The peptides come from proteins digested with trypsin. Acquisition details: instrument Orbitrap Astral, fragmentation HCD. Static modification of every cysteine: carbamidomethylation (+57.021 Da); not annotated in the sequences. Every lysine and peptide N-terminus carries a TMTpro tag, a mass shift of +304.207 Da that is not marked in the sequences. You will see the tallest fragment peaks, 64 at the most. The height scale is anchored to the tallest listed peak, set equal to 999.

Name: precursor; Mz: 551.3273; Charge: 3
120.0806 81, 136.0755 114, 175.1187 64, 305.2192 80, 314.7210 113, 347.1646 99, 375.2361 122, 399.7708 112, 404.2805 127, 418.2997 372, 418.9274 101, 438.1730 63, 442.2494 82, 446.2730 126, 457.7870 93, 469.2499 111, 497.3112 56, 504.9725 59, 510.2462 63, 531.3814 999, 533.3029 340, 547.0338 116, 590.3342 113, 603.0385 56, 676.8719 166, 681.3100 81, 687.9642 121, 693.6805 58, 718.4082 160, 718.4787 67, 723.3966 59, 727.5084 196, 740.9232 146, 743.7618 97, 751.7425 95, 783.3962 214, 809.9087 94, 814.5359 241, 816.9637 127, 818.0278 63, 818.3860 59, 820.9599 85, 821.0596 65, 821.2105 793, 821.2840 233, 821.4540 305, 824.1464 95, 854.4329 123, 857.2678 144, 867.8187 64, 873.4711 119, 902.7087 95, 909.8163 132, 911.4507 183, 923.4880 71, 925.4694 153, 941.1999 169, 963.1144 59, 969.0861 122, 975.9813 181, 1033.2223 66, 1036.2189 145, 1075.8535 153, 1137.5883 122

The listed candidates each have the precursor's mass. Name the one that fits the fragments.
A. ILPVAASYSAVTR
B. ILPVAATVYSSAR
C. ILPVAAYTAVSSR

Answer: A

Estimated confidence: 0.99
Marked peaks: imm. Y at 136.08 | y1 at 175.12 | y3 at 375.24 | b1 at 418.30 | y4 at 446.27 | b2 at 531.38 | y5 at 533.30 | b4 at 727.51 | y7 at 783.40 | y8 at 854.43 | y9 at 925.47